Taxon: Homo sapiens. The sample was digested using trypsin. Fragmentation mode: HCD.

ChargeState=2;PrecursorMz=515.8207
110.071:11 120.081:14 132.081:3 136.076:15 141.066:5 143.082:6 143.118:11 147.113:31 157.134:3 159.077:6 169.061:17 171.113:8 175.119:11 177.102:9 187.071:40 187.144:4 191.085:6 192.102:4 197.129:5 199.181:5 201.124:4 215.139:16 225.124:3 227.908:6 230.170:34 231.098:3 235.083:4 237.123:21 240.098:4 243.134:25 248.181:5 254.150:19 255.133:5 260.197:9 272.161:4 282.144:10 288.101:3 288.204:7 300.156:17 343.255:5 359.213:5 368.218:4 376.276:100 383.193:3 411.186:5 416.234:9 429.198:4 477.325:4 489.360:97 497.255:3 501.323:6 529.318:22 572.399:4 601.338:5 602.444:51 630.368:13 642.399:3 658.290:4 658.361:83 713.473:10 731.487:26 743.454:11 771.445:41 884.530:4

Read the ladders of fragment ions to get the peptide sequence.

For the precursor at m/z 515.8207 in charge state 2+, the neutral mass is 1029.627 Da.

y ladder, starting at 19.018 for water plus a proton, read from the C-terminus:
y1 376.276: +357.258 = K(+229.16)
y2 489.360: +113.084 = L/I
y3 602.444: +113.084 = L/I
y4 731.487: +129.043 = E
End of the y ladder to MH+: 299.15 = possibly L/I + W (order not shown)

Starting from a proton (1.007), the b series reads from the N-terminus:
b? 187.071: +186.064 = possibly W, or A + D, or E + G (order not shown)
b? 300.156: +113.085 = L/I
b? 429.198: +129.042 = E
MH+ minus water minus the last b ion: 583.43 = a stretch of undetermined residues

Combined: [186.064 Da]LELLK[TMT6plex]. These steps give only the mass of each gap. Leu and Ile weigh the same, so both are written L.

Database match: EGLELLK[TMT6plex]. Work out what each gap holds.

EG accounts for the 186.064 gap (calc. 186.064).
Its calculated mass is 1029.627 Da, and the precursor gives 1029.627.

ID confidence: probable
Close rivals: EGIEILK[TMT6plex], outside chance
Interpreted peaks for the first candidate:
143.118  int(GL-CO)
159.077  a2
169.061  b2-H2O
171.113  int(GL)
187.071  b2
215.139  int(LE-CO)
225.124  int(LE-H2O)
230.170  intact tag
243.134  int(LE)
272.161  a3
282.144  b3-H2O
300.156  b3
376.276  y1
411.186  b4-H2O
429.198  b4
489.360  y2
602.444  y3
713.473  y4-H2O
731.487  y4